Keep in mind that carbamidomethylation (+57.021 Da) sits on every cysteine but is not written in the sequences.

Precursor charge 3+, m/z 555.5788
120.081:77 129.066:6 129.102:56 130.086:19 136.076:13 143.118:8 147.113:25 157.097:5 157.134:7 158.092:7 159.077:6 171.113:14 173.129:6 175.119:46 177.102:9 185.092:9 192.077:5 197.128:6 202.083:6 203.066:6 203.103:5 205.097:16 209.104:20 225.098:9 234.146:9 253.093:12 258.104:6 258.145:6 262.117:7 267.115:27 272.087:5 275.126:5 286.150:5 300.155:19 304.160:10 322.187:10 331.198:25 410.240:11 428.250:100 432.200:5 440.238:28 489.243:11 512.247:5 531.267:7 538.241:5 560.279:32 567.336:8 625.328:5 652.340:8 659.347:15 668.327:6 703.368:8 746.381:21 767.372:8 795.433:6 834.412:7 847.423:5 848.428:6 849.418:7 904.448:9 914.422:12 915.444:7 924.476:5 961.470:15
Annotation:
mz,ion
120.081,immonium F
129.102,y(1)-18
130.086,y(1)-17
143.118,a(2)
147.113,y(1)
157.097,y(3)-18^2+
171.113,b(2)
202.083,int(GGS)
234.146,y(2)
331.198,y(3)
410.240,y(4)-18
428.250,y(4)
652.340,y(6)
767.372,y(7)
What it could be:
* LGGSDSSM[Oxidation]FDSHPPSK | 99%
Modified residues: oxidation on M8
Elemental formula: C69H105N19O27S
Theoretical neutral mass: 1663.7148 Da
Mass error: -0.1 ppm
Matched intensity: 41%
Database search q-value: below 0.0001
Source protein: Peptidase (PMI3613, B4EX12)
Protein positions: 220-235
Observed mass: 1663.715 Da
Stretches of unproven order: L1-G2, G3-F9, S11-H12
Apparently also in the isolation window: FGGTSVANAER/2 at m/z 554.77, with y(1) 175.119, b(2) 205.097, b(3) 262.117, y(2) 304.160, y(4) 489.243, y(5) 560.279, y(6) 659.347, y(7) 746.381, y(8) 847.423, y(9) 904.448, y(10) 961.470

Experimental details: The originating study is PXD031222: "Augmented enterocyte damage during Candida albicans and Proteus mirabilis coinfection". The study's record names Candida albicans and Proteus mirabilis HI4320. Recorded for this sample: strain: HI4320; medium: KBM cell culture medium; treatment: none (unconditioned medium); time: 5 h. Peptides were generated by digestion with trypsin. Data were collected on Q Exactive HF.